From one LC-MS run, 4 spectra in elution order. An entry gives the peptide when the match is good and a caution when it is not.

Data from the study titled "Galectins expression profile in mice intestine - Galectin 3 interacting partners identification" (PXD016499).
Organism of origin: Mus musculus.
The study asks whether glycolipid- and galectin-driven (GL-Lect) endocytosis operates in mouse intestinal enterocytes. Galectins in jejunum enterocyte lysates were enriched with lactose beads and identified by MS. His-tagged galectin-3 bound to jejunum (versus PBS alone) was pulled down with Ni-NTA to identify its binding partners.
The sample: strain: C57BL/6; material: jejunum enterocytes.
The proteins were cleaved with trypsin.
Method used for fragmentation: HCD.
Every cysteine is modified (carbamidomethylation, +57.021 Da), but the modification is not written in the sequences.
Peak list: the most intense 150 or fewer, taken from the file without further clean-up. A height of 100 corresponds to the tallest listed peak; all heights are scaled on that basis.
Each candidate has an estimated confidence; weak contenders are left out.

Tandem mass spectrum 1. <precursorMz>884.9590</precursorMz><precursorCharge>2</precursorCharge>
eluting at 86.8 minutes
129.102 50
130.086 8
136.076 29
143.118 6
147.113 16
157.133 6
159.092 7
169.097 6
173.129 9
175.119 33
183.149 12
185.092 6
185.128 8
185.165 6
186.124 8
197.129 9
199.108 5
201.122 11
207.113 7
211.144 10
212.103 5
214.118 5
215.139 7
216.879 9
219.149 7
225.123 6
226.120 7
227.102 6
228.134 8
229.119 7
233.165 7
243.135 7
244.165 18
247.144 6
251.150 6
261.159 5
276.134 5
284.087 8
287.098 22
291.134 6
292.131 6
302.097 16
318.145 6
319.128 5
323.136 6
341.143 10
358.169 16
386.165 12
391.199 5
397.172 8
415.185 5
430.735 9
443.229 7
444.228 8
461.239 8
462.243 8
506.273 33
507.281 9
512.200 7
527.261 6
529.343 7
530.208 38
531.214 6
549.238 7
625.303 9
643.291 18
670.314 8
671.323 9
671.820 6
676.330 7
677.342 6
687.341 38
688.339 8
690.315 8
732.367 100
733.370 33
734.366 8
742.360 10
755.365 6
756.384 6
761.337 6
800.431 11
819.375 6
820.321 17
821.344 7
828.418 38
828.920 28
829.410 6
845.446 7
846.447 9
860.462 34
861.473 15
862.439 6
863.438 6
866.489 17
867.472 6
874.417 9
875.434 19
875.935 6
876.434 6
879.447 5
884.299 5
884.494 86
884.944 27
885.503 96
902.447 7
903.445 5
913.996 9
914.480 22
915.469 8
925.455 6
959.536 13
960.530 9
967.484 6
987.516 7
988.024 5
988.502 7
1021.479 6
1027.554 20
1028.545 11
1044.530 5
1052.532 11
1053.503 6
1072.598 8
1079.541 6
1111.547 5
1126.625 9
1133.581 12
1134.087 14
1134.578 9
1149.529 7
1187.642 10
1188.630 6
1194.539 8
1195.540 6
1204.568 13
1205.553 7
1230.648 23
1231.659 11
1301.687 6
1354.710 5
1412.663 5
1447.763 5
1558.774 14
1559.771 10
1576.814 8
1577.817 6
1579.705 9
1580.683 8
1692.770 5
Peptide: (ac)-DGSIDLVINLPNNNTK (85%); else none of these (15%)
Explained peaks: [(129.10, "y1-H2O+"), (130.09, "y1-NH3+"), (147.11, "y1+"), (284.09, "b3-H2O+"), (302.10, "b3+"), (397.17, "b4-H2O+"), (415.19, "b4+"), (512.20, "b5-H2O+"), (530.21, "b5+"), (531.21, "b5+ isotope"), (643.29, "b6+"), (670.31, "y6-NH3+"), (687.34, "y6+"), (688.34, "y6+ isotope"), (742.36, "b7+"), (800.43, "y7+"), (914.48, "y8+"), (1027.55, "y9+"), (1126.63, "y10+"), (1354.71, "y12+")]

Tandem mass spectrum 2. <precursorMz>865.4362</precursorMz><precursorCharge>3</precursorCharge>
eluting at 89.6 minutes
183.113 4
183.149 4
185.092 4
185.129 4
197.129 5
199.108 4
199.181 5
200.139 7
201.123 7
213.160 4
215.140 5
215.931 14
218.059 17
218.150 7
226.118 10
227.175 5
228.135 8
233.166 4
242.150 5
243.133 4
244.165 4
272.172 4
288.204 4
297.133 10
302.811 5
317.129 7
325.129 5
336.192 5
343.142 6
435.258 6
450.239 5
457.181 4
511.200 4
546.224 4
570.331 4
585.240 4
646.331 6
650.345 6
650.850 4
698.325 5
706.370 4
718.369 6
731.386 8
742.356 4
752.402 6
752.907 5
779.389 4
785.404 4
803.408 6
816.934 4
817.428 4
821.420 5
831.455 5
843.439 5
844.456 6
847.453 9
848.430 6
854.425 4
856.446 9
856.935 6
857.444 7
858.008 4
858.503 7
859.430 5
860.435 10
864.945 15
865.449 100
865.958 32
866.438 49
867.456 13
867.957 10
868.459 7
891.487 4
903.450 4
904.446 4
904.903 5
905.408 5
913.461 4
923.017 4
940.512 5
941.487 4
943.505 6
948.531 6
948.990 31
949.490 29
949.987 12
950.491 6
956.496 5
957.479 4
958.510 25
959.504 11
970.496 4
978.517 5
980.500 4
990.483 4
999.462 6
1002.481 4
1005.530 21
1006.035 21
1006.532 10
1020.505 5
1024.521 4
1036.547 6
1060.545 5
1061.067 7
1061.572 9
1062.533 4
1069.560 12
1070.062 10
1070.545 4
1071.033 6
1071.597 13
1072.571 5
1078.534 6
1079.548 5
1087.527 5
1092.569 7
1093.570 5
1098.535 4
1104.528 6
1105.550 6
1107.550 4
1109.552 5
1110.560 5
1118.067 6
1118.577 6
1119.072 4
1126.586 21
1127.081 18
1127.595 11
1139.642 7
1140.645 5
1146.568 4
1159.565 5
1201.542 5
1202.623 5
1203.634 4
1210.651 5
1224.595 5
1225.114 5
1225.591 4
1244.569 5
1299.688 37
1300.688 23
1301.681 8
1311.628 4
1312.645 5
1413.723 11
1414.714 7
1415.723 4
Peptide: (ac)-NWNQLYTEVLGRPTTLSETMAK (80%); else none of these (20%)
Explained peaks: [(200.14, "y2-H2O+"), (201.12, "y2-NH3+"), (218.15, "y2+"), (325.13, "b2-H2O+"), (343.14, "b2+"), (450.24, "y4+"), (457.18, "b3+"), (585.24, "b4+"), (646.33, "y12++"), (698.33, "b5+"), (752.40, "y14++"), (752.91, "y14++ isotope"), (779.39, "y7+"), (816.93, "y15++"), (817.43, "y15++ isotope"), (859.43, "precursor-H2O+++"), (867.46, "y16++"), (867.96, "y16++ isotope"), (868.46, "y16++ 2nd isotope"), (948.99, "y17++"), (949.49, "y17++ isotope"), (949.99, "y17++ 2nd isotope"), (950.49, "y17++ 3rd isotope"), (956.50, "b16-NH3++"), (1005.53, "y18++"), (1006.04, "y18++ isotope"), (1006.53, "y18++ 2nd isotope"), (1060.55, "y10-H2O+"), (1069.56, "y19++"), (1070.06, "y19++ isotope"), (1078.53, "y10+"), (1118.07, "y20-NH3++"), (1118.58, "y20-NH3++ isotope"), (1119.07, "y20-NH3++ 2nd isotope"), (1126.59, "y20++"), (1127.08, "y20++ isotope"), (1224.60, "b21++")]

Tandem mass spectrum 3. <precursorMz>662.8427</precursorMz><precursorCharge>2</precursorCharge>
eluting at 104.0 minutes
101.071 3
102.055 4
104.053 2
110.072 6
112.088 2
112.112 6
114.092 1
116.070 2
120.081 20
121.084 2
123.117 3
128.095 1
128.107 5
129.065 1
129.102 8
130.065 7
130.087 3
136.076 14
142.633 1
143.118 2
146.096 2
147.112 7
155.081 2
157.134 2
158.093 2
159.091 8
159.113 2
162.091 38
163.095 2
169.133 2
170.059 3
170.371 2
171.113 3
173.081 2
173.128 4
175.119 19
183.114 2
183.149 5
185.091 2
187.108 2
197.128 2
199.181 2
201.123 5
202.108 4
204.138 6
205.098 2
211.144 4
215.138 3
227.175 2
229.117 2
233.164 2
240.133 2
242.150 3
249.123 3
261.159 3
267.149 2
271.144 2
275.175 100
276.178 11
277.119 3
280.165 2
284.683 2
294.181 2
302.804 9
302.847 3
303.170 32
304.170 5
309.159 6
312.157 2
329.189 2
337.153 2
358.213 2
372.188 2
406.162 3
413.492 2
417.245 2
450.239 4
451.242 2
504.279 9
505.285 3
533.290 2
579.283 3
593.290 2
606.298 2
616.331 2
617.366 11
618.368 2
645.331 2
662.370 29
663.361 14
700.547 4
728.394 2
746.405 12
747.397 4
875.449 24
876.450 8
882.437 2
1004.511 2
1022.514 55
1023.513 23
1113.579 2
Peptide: (+26)-LYFEELSLER (80%); else none of these (20%)
Explained peaks: [(102.06, "imm E"), (112.09, "imm R-NH3"), (112.11, "a1+"), (120.08, "imm F"), (121.08, "imm F isotope"), (136.08, "imm Y"), (158.09, "y1-NH3+"), (173.13, "internal LS-CO"), (175.12, "y1+"), (183.11, "internal LS-H2O"), (201.12, "internal LS"), (249.12, "internal FE-CO"), (275.18, "a2+"), (276.18, "a2+ isotope"), (277.12, "internal FE"), (303.17, "b2+"), (304.17, "b2+ isotope"), (406.16, "internal FEE"), (417.25, "y3+"), (450.24, "b3+"), (451.24, "b3+ isotope"), (504.28, "y4+"), (505.29, "y4+ isotope"), (579.28, "b4+"), (593.29, "y9++"), (617.37, "y5+"), (618.37, "y5+ isotope"), (728.39, "y6-H2O+"), (746.41, "y6+"), (875.45, "y7+"), (876.45, "y7+ isotope"), (1004.51, "y8-H2O+"), (1022.51, "y8+"), (1023.51, "y8+ isotope")]

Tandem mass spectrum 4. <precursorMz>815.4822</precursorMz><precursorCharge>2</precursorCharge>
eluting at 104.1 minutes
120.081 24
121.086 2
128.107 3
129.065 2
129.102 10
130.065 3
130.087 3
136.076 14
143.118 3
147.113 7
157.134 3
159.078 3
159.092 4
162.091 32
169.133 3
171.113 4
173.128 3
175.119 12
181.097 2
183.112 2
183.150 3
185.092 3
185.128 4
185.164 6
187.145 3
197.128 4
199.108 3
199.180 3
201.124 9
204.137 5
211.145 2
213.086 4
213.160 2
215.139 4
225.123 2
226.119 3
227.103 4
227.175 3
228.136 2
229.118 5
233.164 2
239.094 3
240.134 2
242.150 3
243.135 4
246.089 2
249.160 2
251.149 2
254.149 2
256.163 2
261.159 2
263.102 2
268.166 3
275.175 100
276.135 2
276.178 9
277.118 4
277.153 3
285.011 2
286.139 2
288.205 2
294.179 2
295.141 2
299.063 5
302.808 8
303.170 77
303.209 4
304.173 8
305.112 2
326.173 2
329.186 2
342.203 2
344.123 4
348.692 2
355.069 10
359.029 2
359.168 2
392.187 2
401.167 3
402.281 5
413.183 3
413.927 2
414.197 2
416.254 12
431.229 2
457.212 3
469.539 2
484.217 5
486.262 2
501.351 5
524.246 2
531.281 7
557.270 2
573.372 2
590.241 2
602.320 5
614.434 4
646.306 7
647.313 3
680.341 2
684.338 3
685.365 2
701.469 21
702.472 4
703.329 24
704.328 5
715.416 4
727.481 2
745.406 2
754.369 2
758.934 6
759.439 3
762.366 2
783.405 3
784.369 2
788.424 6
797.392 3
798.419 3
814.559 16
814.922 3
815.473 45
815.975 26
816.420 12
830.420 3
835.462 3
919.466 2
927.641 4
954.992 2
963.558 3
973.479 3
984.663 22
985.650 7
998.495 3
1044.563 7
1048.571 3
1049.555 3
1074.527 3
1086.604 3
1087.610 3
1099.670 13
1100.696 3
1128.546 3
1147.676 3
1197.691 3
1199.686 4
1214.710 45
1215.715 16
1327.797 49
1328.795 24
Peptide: (+26)-IYIDDGLISLVVRK (80%); else none of these (20%)
Explained peaks: [(129.10, "y1-H2O+"), (130.09, "y1-NH3+"), (136.08, "imm Y"), (143.12, "internal GL-CO"), (147.11, "y1+"), (171.11, "internal GL"), (173.13, "internal IS-CO"), (183.11, "internal IS-H2O"), (185.16, "internal LV-CO"), (199.18, "internal LI-CO"), (201.12, "internal IS"), (213.16, "internal LV"), (227.18, "internal LI"), (229.12, "internal ID"), (249.16, "internal YI-CO"), (275.18, "a2+"), (276.18, "a2+ isotope"), (277.15, "internal YI"), (286.14, "internal DGL"), (303.17, "b2+"), (303.21, "y2+"), (304.17, "b2+ isotope"), (401.17, "internal IDDG"), (402.28, "y3+"), (416.25, "b3+"), (501.35, "y4+"), (531.28, "b4+"), (614.43, "y5+"), (646.31, "b5+"), (647.31, "b5+ isotope"), (701.47, "y6+"), (702.47, "y6+ isotope"), (703.33, "b6+"), (704.33, "b6+ isotope"), (927.64, "y8+"), (984.66, "y9+"), (1099.67, "y10+"), (1197.69, "y11-NH3+"), (1214.71, "y11+"), (1215.72, "y11+ isotope"), (1327.80, "y12+"), (1328.80, "y12+ isotope")]